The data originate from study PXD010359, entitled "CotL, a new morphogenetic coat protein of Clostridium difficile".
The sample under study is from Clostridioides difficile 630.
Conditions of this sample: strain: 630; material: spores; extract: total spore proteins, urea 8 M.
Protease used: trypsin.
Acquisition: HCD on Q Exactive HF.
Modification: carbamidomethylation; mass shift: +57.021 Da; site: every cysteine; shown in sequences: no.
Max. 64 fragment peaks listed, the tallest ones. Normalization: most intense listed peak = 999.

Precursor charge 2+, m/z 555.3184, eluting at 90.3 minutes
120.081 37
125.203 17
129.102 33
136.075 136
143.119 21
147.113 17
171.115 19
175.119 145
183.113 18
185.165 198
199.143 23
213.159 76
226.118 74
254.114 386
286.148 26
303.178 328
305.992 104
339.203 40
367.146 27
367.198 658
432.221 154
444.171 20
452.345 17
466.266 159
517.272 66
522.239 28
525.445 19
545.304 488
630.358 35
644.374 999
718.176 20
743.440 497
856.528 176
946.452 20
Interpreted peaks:
y1 +R 175.119
y2 +Q 303.178
y3 +E 432.221
y4 +I 545.304
y5 +V 644.374
y6 +V 743.440
y7 +L 856.528
b3 +GN(-nh3)V 254.114
b4 +L 367.198
b5 +V 466.266
y2-NH3 286.148
a3 226.118
a4 339.203
int VL-CO 185.165
int VV 199.143
int VL 213.159
Best hit: GN(-nh3)VLVVIEQR
ID confidence: 70%
Observed mass: 1108.622 Da